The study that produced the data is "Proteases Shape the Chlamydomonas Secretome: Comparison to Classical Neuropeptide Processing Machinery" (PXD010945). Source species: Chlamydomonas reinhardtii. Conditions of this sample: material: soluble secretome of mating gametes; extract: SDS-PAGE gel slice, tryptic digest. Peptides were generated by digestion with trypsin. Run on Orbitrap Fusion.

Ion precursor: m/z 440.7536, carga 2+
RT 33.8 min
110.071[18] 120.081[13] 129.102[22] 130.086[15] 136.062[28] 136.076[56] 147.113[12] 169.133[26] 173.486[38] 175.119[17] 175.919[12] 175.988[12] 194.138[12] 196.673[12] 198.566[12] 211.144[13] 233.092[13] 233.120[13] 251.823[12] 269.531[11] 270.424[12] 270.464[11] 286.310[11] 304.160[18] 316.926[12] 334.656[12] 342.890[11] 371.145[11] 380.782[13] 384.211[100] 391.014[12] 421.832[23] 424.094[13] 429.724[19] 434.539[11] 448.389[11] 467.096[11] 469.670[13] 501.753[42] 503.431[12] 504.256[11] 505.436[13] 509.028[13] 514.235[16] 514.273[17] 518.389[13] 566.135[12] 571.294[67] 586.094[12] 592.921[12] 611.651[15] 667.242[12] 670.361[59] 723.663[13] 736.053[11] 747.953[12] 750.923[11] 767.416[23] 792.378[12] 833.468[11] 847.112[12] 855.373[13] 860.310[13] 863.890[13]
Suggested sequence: LPVGPNQR (near certain, 99%)
Modifications: none; Elemental formula: C38H65N13O11; Calculated mass: 879.4926 Da; Error: -0.0 ppm; Intensity explained: 25%; Backbone bonds with an ion: 5 of 7; From protein: RRM domain-containing protein (CHLRE_16g662702v5, A0A2K3CTM9); Protein positions: 195-202; Taxon: Chlamydomonas reinhardtii; Neutral mass: 879.493 Da; Order taken from the database: P5-Q7
Peaks accounted for: y7^2 = 384.21 | y5 = 571.29 | y6 = 670.36 | y7 = 767.42 | y1 = 175.12 | y4 = 514.27 | b2 = 211.14